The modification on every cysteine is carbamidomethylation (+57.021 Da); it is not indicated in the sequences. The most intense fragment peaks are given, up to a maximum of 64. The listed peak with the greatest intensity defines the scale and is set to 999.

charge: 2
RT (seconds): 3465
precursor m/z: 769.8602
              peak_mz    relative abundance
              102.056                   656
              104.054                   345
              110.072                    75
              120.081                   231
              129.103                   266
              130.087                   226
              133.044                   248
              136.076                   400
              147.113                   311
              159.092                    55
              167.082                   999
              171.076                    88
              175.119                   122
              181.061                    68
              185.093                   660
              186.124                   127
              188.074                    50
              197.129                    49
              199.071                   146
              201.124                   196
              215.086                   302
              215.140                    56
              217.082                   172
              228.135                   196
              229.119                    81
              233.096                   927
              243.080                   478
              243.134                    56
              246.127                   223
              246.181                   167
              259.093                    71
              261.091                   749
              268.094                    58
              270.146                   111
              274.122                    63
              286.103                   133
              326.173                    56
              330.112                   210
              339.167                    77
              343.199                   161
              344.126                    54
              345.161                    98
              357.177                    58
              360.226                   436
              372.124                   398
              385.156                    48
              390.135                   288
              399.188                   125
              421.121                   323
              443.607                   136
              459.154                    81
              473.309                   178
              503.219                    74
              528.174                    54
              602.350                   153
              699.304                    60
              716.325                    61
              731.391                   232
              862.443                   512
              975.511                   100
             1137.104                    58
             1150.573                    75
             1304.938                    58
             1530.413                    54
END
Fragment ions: a2 = 233.096, b2 = 261.091, a1 = 102.056, y7 = 862.443, b2-H2O = 243.080, y3 = 360.226, b3-H2O = 372.124, imm. M = 104.054, y1 = 147.113, b3 = 390.135, y1-H2O = 129.103, y6 = 731.391, y1-NH3 = 130.087, int LN = 228.135, int SI = 201.124, y4 = 473.309, int ES = 217.082, y2 = 246.181, y3-NH3 = 343.199, y5 = 602.350, int ES-H2O = 199.071, y8 = 975.511, b4-H2O = 459.154, int ELN-H2O = 339.167, int IMEE = 503.219, int EE = 259.093, int ELN = 357.177, int EL-CO = 215.140, int EL = 243.134
Putative peptide: EMESSIMEELNVK - confident, 99%
Elemental formula: C63H107N15O25S2; Error: +3.5 ppm; Explained intensity: 58%; Bond coverage: 10 of 12; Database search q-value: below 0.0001; Source protein: Isoleucine--tRNA ligase (ileS, A0AA87NP28); Measured neutral mass: 1537.706 Da; Residues whose order the peaks leave open: E1-M2

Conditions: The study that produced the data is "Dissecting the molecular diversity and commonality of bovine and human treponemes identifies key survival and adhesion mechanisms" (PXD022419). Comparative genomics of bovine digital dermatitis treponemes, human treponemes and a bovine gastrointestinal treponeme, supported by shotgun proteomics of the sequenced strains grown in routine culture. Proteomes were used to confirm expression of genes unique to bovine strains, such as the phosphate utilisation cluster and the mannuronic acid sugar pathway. The sample: material: cell pellet. Proteins were cut into peptides with trypsin. Which instrument? Q Exactive.